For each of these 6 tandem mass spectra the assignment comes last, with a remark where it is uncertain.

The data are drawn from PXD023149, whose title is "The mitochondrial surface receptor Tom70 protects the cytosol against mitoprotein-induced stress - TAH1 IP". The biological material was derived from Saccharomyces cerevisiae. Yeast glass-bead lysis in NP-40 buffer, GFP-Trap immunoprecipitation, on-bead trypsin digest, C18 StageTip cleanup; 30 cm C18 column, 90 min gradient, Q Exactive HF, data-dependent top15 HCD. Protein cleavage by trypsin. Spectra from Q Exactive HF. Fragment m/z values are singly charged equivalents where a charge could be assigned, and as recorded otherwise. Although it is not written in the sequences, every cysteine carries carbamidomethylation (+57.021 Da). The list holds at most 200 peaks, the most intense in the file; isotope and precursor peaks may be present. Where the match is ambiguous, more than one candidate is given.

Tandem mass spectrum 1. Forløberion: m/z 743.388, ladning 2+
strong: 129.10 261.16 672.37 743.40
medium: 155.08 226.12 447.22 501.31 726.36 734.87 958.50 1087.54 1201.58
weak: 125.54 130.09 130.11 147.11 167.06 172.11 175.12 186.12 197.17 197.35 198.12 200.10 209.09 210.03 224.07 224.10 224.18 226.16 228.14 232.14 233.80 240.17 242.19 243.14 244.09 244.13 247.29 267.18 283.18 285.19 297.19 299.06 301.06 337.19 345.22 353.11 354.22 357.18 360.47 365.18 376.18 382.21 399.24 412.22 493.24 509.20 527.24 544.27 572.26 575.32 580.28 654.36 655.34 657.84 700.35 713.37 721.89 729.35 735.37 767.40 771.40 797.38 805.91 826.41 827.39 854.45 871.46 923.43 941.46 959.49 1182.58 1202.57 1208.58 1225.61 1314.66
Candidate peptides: {"[Carbamyl]-KLNESQAPKADNK": "90%"}
Annotated peaks: y1-H2O (129.10) | y1-NH3 (130.09) | y1-H2O 13C (130.11) | y1 (147.11) | b1 (172.11) | int. QA (200.10) | int. PK (226.16) | int. LN (228.14) | y2-H2O (243.14) | int. NE (244.09) | y2-NH3 (244.13) | y2 (261.16) | b2-H2O (267.18) | b2 (285.19) | int. APK (297.19) | int. LNE (357.18) | y3 (376.18) | b3-NH3 (382.21) | b3 (399.24) | int. PKAD (412.22) | y4 (447.22) | y10++ (544.27) | y5 (575.32) | y6-H2O (654.36) | y6-NH3 (655.34) | y12++ (657.84) | y6 (672.37) | parent-NH3++ (734.87) | parent-NH3++ 13C (735.37) | b7-NH3 (797.38) | y8-NH3 (854.45) | y8 (871.46) | y9-NH3 (941.46) | y9 (958.50) | y10 (1087.54) | y11 (1201.58) | b11-NH3 (1208.58) | b11 (1225.61) | y12 (1314.66)

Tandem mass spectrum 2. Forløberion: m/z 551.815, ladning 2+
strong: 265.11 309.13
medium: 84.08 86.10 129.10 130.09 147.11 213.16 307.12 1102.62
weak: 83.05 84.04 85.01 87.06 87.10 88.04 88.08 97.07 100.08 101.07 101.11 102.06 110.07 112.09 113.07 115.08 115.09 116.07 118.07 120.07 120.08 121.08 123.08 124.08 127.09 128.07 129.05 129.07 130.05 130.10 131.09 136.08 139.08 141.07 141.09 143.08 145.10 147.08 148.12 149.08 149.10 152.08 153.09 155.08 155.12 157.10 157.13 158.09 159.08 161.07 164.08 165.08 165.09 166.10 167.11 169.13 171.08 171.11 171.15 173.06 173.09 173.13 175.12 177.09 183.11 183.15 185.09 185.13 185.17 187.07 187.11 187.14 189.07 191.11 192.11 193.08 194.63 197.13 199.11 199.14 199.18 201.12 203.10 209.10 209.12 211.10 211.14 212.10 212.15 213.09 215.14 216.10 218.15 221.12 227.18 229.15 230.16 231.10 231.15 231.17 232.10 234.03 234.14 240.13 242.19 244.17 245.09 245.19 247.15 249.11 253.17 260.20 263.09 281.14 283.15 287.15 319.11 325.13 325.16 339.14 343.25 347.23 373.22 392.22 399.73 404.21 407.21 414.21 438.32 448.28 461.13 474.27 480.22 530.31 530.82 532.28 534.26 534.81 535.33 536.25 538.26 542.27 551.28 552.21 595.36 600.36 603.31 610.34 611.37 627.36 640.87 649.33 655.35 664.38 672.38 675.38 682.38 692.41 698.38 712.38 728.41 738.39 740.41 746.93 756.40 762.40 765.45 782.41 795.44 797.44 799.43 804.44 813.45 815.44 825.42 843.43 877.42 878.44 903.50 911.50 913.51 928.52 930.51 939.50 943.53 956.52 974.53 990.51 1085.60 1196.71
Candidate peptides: {"[Carbamyl]-VRDQITSLK": "80%"}
Annotated peaks: imm Q-NH3 (84.04) | imm K-NH3 (84.08) | imm L/I (86.10) | imm L/I 13C (87.10) | imm D (88.04) | imm Q (101.07) | imm K (101.11) | imm R-NH3 (112.09) | a1 (115.09) | y1-H2O (129.10) | y1-NH3 (130.09) | y1-H2O 13C (130.10) | y1-NH3 13C (131.09) | b1 (143.08) | y1 (147.11) | y1 13C (148.12) | y2-H2O (242.19) | y2 (260.20) | y3 (347.23) | b3 (414.21) | y4 (448.28) | b4 (542.27) | a5 (627.36) | b5 (655.35) | a6 (728.41) | b6-H2O (738.39) | b6 (756.40) | y7 (804.44) | a7 (815.44) | b7-H2O (825.42) | b7 (843.43) | a8 (928.52) | b8-NH3 (939.50) | y8-NH3 (943.53) | b8 (956.52) | parent (1102.62)

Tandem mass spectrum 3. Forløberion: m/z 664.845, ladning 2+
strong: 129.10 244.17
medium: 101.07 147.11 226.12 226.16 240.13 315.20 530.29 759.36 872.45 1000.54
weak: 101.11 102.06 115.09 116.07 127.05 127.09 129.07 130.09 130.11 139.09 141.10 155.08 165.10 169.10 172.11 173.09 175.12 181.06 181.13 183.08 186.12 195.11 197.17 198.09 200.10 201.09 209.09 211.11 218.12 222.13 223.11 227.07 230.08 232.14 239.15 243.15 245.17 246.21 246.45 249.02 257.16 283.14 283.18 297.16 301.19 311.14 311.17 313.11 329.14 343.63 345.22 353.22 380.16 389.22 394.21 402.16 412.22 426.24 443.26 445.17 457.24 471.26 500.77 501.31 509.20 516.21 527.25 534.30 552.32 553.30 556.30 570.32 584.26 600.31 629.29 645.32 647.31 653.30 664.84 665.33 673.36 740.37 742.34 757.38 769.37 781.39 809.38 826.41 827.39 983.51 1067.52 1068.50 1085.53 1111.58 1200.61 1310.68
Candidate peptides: {"EAQKLNDSQAPK": "99%"}
Annotated peaks: imm Q (101.07) | imm K (101.11) | a1 (102.06) | y1-H2O (129.10) | y1-NH3 (130.09) | y1-H2O 13C (130.11) | int. AP-CO (141.10) | y1 (147.11) | int. AP (169.10) | int. AQ-CO (172.11) | a2 (173.09) | b2-H2O (183.08) | int. AQ (200.10) | b2 (201.09) | y2-H2O (226.16) | int. ND (230.08) | y2 (244.17) | y2 13C (245.17) | int. QK (257.16) | int. QAP (297.16) | b3-H2O (311.14) | y3 (315.20) | b3 (329.14) | int. DSQA (402.16) | y4-NH3 (426.24) | y4 (443.26) | int. NDSQ (445.17) | b4 (457.24) | int. KLND (471.26) | y9++ (500.77) | y5 (530.29) | b5-H2O (552.32) | b5-NH3 (553.30) | b5 (570.32) | y6 (645.32) | parent++ (664.84) | y7-NH3 (742.34) | y7 (759.36) | b7-H2O (781.39) | y8 (872.45) | y9-NH3 (983.51) | y9 (1000.54) | b10-H2O (1067.52) | b10-NH3 (1068.50) | b10 (1085.53) | y10-NH3 (1111.58)

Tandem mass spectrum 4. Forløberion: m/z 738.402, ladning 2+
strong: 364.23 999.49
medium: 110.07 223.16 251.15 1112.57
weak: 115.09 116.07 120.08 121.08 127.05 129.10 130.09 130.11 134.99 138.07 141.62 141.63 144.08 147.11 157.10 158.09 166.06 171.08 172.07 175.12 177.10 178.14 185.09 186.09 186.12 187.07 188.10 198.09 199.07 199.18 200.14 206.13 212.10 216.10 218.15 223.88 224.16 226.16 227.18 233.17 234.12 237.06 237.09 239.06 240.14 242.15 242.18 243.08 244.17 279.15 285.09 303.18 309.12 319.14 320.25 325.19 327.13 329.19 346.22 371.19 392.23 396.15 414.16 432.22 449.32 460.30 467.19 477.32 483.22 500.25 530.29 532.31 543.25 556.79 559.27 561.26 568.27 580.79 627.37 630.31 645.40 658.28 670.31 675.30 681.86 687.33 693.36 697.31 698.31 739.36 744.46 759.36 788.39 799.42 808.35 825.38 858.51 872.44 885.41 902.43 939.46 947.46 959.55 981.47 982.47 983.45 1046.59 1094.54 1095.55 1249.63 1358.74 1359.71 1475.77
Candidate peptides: {"ILHLPNLNEEQR": "99%"}
Annotated peaks: imm H (110.07) | y1-NH3 (158.09) | y1 (175.12) | a2 (199.18) | int. PN (212.10) | int. LH-CO (223.16) | int. LH-CO 13C (224.16) | b2 (227.18) | int. LH (251.15) | y2 (303.18) | int. LPN (325.19) | b3-H2O (346.22) | b3 (364.23) | y3 (432.22) | a4 (449.32) | b4 (477.32) | y8++ (500.25) | y4-H2O (543.25) | y9++ (556.79) | y4 (561.26) | int. PNLNE (568.27) | y5-NH3 (658.28) | y5 (675.30) | y11++ (681.86) | y6 (788.39) | y7-NH3 (885.41) | y7 (902.43) | y8-H2O (981.47) | y8-NH3 (982.47) | y8 (999.49) | y9-NH3 (1095.55) | y9 (1112.57) | y10 (1249.63)

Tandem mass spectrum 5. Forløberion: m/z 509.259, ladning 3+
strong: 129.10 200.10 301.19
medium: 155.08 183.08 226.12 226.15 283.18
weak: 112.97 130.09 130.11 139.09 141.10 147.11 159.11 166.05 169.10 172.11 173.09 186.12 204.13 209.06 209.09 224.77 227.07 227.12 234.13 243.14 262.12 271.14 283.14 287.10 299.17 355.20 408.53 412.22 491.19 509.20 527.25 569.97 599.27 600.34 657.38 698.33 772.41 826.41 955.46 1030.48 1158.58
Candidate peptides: {"AQAPKEEDNNKPGK": "99%"}
Annotated peaks: y1-H2O (129.10) | y1-NH3 (130.09) | y1-H2O 13C (130.11) | y1 (147.11) | a2 (172.11) | b2-NH3 (183.08) | y2-H2O (186.12) | b2 (200.10) | y2 (204.13) | a3 (243.14) | b3 (271.14) | y3-H2O (283.18) | y3 (301.19) | int. PKE (355.20) | y6 (657.38) | y9 (1030.48) | y10 (1158.58)

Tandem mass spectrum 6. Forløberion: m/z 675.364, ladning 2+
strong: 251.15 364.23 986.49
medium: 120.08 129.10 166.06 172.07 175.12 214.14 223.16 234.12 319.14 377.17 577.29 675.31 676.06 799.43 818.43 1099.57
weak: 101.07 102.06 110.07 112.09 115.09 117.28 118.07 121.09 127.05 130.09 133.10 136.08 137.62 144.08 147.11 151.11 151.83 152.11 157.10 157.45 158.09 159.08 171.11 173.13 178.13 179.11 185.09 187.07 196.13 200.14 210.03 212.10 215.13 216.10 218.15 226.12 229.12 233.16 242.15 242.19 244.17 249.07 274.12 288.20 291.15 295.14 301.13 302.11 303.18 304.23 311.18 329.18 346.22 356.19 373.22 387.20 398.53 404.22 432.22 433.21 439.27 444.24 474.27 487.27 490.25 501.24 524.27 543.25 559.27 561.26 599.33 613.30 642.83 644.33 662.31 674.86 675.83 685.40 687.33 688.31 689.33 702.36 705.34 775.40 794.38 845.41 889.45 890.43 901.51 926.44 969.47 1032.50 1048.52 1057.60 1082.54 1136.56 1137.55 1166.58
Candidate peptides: {"LHLPNLTEEQR": "99%"}
Annotated peaks: imm Q (101.07) | imm E (102.06) | imm H (110.07) | imm R-NH3 (112.09) | y1-NH3 (158.09) | y1 (175.12) | int. PN (212.10) | a2 (223.16) | b2 (251.15) | y2 (303.18) | int. NLT (329.18) | b3-H2O (346.22) | b3 (364.23) | y3 (432.22) | b9++ (524.27) | y4-H2O (543.25) | y4 (561.26) | y5 (662.31) | y6 (775.40) | y7 (889.45) | y8-NH3 (969.47) | y8 (986.49) | y9-NH3 (1082.54) | y9 (1099.57)